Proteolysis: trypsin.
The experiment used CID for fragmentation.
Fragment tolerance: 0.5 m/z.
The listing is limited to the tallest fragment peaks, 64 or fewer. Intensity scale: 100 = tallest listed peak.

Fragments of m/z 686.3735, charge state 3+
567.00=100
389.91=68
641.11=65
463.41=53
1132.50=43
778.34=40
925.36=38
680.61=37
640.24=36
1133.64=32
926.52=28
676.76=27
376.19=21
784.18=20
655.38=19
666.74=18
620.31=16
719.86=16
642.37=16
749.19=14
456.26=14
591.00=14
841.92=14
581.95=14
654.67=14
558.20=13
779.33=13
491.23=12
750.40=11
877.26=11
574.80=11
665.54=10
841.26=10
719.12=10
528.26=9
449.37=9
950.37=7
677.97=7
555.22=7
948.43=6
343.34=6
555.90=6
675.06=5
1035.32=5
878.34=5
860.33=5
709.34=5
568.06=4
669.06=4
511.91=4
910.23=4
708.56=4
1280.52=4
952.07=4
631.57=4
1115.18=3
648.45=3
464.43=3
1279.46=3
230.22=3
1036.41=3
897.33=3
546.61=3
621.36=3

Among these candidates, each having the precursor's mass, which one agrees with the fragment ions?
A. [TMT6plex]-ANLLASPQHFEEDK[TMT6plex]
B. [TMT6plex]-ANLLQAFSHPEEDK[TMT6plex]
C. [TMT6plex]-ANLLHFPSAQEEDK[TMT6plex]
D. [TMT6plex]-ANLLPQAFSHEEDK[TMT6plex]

Answer: C ([TMT6plex]-ANLLHFPSAQEEDK[TMT6plex]).

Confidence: 99%
Annotated peaks: 376.19 y1, 491.23 y2, 620.31 y3, 749.19 y4, 877.26 y5, 948.43 y6, 1035.32 y7, 1132.50 y8, 567.00 y8++, 1279.46 y9, 640.24 y9++, 528.26 b3, 641.11 b4, 778.34 b5, 389.91 b5++, 925.36 b6, 463.41 b6++, 511.91 b7++, 555.22 b8++, 591.00 b9++, 654.67 b10++, 719.86 b11++, 784.18 b12++, 841.26 b13++, 860.33 y5-NH3, 581.95 b9-H2O++, 558.20 y8-NH3++ or y8-H2O++, 680.61 p-H2O+++, 621.36 y3 isotope, 779.33 b5 isotope, 878.34 y5 isotope, 926.52 b6 isotope, 1036.41 y7 isotope, 1133.64 y8 isotope